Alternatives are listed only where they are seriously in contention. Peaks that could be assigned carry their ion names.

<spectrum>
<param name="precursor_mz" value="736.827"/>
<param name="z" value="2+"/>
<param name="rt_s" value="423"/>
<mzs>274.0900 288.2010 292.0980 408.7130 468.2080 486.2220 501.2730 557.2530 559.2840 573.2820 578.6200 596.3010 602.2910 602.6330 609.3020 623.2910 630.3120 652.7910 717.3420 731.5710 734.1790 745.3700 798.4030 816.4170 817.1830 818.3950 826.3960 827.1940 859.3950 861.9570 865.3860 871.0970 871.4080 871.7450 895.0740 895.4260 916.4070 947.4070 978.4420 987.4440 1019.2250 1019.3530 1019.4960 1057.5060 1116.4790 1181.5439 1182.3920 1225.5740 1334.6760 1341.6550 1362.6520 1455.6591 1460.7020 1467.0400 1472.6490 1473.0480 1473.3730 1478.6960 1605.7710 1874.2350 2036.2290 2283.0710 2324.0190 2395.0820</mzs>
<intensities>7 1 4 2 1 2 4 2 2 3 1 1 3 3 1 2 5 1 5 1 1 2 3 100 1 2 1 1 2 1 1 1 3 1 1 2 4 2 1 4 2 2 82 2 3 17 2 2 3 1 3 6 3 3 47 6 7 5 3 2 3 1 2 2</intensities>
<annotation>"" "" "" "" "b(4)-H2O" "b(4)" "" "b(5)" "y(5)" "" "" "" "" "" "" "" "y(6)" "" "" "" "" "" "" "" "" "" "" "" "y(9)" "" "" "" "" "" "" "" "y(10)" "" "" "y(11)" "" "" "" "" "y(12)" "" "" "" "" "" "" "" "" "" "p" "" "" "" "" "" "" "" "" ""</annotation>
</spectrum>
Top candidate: [Acetyl]-ADKEAGGGDAGPRET (90%)
Modifications: acetylation on the N-terminus | Formula: C58H93N19O26 | Explained intensity: 19% | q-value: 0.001 | Source protein: Heat shock 70 kDa protein 12A (Hspa12a, Q8K0U4) | Protein positions: 2-16 | Taxon: Mus musculus

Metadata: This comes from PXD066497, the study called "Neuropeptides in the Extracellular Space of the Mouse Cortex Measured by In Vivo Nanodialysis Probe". The sample is from Mus musculus. Prep note: protease digestion skipped. The instrument in this experiment was timsTOF Pro.